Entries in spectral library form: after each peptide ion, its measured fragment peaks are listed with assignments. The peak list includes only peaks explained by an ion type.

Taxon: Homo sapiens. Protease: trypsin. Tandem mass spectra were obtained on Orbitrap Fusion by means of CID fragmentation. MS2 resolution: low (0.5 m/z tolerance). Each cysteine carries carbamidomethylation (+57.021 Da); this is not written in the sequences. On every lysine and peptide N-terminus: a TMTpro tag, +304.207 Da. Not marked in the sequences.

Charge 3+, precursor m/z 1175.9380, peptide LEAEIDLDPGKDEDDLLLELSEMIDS
860.48: 180 = b(5)
923.35: 134 = y(8)
1036.57: 184 = y(9)
1088.63: 245 = b(7)
1089.67: 158 = b(7) 13C
1149.66: 186 = y(10)
1162.18: 540 = y(18)²⁺
1189.26: 143 = b(16)²⁺
1203.69: 414 = b(8)
1204.74: 183 = b(8) 13C
1219.71: 321 = y(19)²⁺
1245.87: 999 = b(17)²⁺
1302.43: 926 = b(18)²⁺
1333.88: 245 = y(21)²⁺
1423.52: 858 = b(20)²⁺
1467.06: 169 = b(21)²⁺
1531.62: 558 = b(22)²⁺
1555.01: 148 = y(25)²⁺
Assignment confidence: 99%

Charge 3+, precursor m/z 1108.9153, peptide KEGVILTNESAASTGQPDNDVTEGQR
568.42: 68 = b(5)²⁺
590.29: 88 = y(5)
625.06: 114 = b(6)²⁺
675.53: 81 = b(7)²⁺
689.37: 111 = y(6)
732.56: 102 = b(8)²⁺
797.17: 243 = b(9)²⁺
840.56: 169 = b(10)²⁺
867.16: 291 = y(17)²⁺
876.22: 348 = b(11)²⁺
911.66: 707 = b(12)²⁺
918.40: 174 = y(8)
919.40: 72 = y(8) 13C
946.28: 108 = b(13)-H2O²⁺
955.15: 299 = b(13)²⁺
1034.25: 182 = b(15)²⁺
1089.27: 183 = b(16)-H2O²⁺
1098.35: 828 = b(16)²⁺
1130.57: 999 = y(10)
1131.58: 418 = y(10) 13C
1135.81: 119 = b(5)
1204.29: 160 = b(18)²⁺
1248.89: 67 = b(6)
1258.59: 87 = y(11)
1315.63: 304 = y(12)
1316.64: 121 = y(12) 13C
1318.93: 200 = b(20)²⁺
1368.55: 247 = b(21)²⁺
1416.60: 111 = y(13)
1417.73: 88 = y(13) 13C
1418.99: 71 = b(22)²⁺
1483.45: 179 = b(23)²⁺
1503.70: 238 = y(14)
1504.66: 154 = y(14) 13C
1574.74: 157 = y(15)
1575.90: 206 = b(25)²⁺ or b(9)-NH3
1732.78: 68 = y(17)
Assignment confidence: 99%

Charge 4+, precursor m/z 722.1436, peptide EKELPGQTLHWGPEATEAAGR
451.35: 207 = y(9)²⁺
498.35: 164 = b(3)²⁺
555.06: 314 = b(4)²⁺
581.49: 999 = b(10)³⁺
641.46: 206 = y(12)²⁺
643.48: 452 = b(11)³⁺
746.66: 300 = b(8)²⁺
803.18: 621 = b(9)²⁺
889.61: 130 = y(17)²⁺
901.59: 247 = y(9)
958.51: 492 = y(10)
959.51: 314 = y(10) 13C
1144.64: 296 = y(11)
1145.67: 240 = y(11) 13C
Assignment confidence: 99%

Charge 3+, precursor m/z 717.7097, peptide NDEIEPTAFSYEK
451.29: 866 = y(1)
452.28: 173 = y(1) 13C
552.61: 125 = b(7)²⁺
578.84: 695 = b(8)-H2O²⁺
580.38: 999 = y(2)
581.32: 251 = y(2) 13C
587.93: 305 = b(8)²⁺
624.01: 403 = y(8)²⁺
661.44: 882 = b(9)²⁺
695.99: 544 = b(10)-H2O²⁺
704.78: 368 = b(10)²⁺
743.46: 430 = y(3)
744.46: 109 = y(3) 13C
776.61: 222 = b(4)
777.53: 993 = b(11)-H2O²⁺
830.42: 326 = y(4)
831.43: 206 = y(4) 13C
851.03: 335 = b(12)²⁺
905.53: 561 = b(5)
906.50: 278 = b(5) 13C
977.60: 97 = y(5)
1174.64: 158 = b(8)
Assignment confidence: 99%

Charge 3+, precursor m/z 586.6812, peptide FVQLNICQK
370.30: 341 = y(3)²⁺
396.84: 87 = b(4)²⁺
426.93: 244 = y(4)²⁺
451.37: 543 = y(1)
453.89: 452 = b(5)²⁺
484.03: 118 = y(5)²⁺
510.49: 999 = b(6)²⁺
533.48: 458 = b(2)-H2O
579.42: 508 = y(2)
580.50: 220 = y(2) 13C
679.53: 159 = b(3)
739.45: 420 = y(3)
740.46: 111 = y(3) 13C
792.57: 112 = b(4)
906.59: 188 = b(5)
1019.70: 218 = b(6)
1020.66: 90 = b(6) 13C
Assignment confidence: 99%

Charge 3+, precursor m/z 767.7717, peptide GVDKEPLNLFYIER
461.39: 67 = b(2)
569.46: 695 = b(5)²⁺
576.28: 527 = b(3)
577.30: 75 = b(3) 13C
580.31: 65 = y(4)
674.65: 106 = b(7)²⁺
727.40: 131 = y(5)
731.48: 145 = b(8)²⁺
861.74: 281 = b(10)²⁺
863.70: 999 = y(11)²⁺
921.09: 92 = y(12)²⁺
943.20: 240 = b(11)²⁺
954.53: 95 = y(7)
955.49: 63 = y(7) 13C
1063.87: 425 = b(13)²⁺
1137.75: 67 = b(5)
1164.66: 400 = y(9)
1165.67: 296 = y(9) 13C
1293.77: 65 = y(10)
Assignment confidence: 99%